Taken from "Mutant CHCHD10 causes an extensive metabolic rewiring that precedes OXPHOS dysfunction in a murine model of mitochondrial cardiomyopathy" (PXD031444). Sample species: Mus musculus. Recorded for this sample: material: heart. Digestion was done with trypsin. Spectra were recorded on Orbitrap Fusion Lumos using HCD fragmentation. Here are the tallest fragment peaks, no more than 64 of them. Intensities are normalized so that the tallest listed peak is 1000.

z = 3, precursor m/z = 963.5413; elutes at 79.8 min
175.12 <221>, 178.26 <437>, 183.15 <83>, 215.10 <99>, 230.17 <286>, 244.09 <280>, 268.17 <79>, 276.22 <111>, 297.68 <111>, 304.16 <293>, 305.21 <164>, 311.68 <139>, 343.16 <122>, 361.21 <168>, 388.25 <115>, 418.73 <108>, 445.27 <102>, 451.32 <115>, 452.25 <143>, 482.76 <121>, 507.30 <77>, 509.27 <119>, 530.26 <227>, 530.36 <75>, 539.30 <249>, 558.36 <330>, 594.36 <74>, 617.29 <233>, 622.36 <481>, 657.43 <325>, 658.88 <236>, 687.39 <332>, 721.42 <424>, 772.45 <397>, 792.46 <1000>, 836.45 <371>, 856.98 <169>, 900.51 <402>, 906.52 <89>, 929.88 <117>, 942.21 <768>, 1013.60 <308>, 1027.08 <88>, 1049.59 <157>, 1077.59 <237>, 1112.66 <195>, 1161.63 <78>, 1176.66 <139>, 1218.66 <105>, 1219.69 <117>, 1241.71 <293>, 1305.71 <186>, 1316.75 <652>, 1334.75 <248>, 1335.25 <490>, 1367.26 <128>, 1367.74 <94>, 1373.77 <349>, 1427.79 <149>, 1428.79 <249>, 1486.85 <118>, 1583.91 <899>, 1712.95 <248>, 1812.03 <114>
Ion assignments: 175.12 is y(1) +R; 304.16 is y(2) +E; 530.26 is y(4) +PE; 617.29 is y(5) +S; 1049.59 is y(6) +K(+304.21); 1316.75 is y(9) +PGI; 658.88 is y(9)++; 1373.77 is y(10) +G; 687.39 is y(10)++; 1486.85 is y(11) +L; 1583.91 is y(12) +P; 792.46 is y(12)++; 1712.95 is y(13) +E; 856.98 is y(13)++; 1812.03 is y(14) +V; 906.52 is y(14)++; 1027.08 is y(16)++ +QL; 452.25 is b(1) +(+304.21)-M(+15.99); 509.27 is b(2) +G; 622.36 is b(3) +L; 721.42 is b(4) +V; 836.45 is b(5) +D; 1077.59 is b(7) +QL; 1176.66 is b(8) +V; 1305.71 is b(9) +E; 445.27 is b(2)-CH4SO; 558.36 is b(3)-CH4SO; 657.43 is b(4)-CH4SO; 772.45 is b(5)-CH4SO; 900.51 is b(6)-CH4SO; 1013.60 is b(7)-CH4SO; 1112.66 is b(8)-CH4SO; 1241.71 is b(9)-CH4SO; 594.36 is a(3); 942.21 is parent-CH4SO+++; 215.10 is VD internal; 244.09 is DQ internal; 268.17 is PLG internal; 343.16 is VDQ internal; 305.21 is intact tag
Best hit: (+304.21)-M(+15.99)GLVDQLVEPLGPGIK(+304.21)SPEER
Match probability: 0.99
Modified residues: a TMTpro tag on the N-terminus, oxidation on M1 and a TMTpro tag on K16 | Formula: C115[13C]14H216N28[15N]4O39S | Calculated mass: 2887.5974 Da | Explained intensity: 74% | Source protein: Trifunctional enzyme subunit alpha, mitochondrial (Hadha, Q8BMS1) | Protein positions: 215-235 | Measured neutral mass: 2887.602 Da